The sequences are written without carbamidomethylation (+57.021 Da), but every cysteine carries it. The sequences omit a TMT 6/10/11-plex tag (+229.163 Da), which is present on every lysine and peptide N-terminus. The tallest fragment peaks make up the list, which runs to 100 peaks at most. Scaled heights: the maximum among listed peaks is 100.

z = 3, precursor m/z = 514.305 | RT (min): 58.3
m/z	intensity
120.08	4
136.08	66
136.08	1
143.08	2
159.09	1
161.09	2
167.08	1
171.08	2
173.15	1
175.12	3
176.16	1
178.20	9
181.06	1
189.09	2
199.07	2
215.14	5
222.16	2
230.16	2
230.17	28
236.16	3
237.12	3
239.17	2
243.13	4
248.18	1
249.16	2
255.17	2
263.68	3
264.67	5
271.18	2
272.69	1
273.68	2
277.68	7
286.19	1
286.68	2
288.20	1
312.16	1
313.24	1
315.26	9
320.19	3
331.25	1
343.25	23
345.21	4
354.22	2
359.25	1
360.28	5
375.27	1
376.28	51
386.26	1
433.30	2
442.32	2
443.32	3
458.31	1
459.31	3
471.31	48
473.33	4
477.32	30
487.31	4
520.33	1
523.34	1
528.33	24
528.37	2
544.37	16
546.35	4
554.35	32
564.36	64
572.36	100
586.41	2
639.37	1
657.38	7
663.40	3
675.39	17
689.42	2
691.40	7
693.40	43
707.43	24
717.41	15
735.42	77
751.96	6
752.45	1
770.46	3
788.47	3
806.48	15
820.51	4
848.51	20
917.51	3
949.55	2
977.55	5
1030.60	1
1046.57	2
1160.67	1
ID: IQTYLESTK
Chance of being right: 99%
Molecular formula: C64[13C]8H119N13[15N]2O21; Explained intensity: 82%; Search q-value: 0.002; Source protein: UMP-CMP kinase (Cmpk1, Q9DBP5); Observed mass: 1539.893 Da
Explained peaks: 376.28 [y1], 477.32 [y2], 239.17 [y2++], 564.36 [y3], 693.40 [y4], 806.48 [y5], 343.25 [b1], 471.31 [b2], 572.36 [b3], 735.42 [b4], 848.51 [b5], 977.55 [b6], 359.25 [y1-NH3], 459.31 [y2-H2O], 230.16 [y2-H2O++], 546.35 [y3-H2O], 273.68 [y3-H2O++], 675.39 [y4-H2O], 788.47 [y5-H2O], 554.35 [b3-H2O], 717.41 [b4-H2O], 1046.57 [b7-H2O], 315.26 [a1], 443.32 [a2], 544.37 [a3], 707.43 [a4], 820.51 [a5], 949.55 [a6], 161.09 [int ST-CO], 171.08 [int ST-H2O], 189.09 [int ST], 215.14 [int LE-CO], 243.13 [int LE], 136.08 [immonium Y], 230.17 [cleaved tag]

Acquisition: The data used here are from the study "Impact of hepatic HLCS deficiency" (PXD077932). Material from Mus musculus was analysed. Recorded for this sample: run type: fraction series; material: liver; genotype: Hlcs floxed; time: 24 h fasted; tmt mix: eGFP-injected control and iCre-injected Hlcs liver knockout; fraction: 9. Proteins were subjected to digestion with trypsin. The spectra come from Orbitrap Fusion Lumos, and fragmentation was by HCD.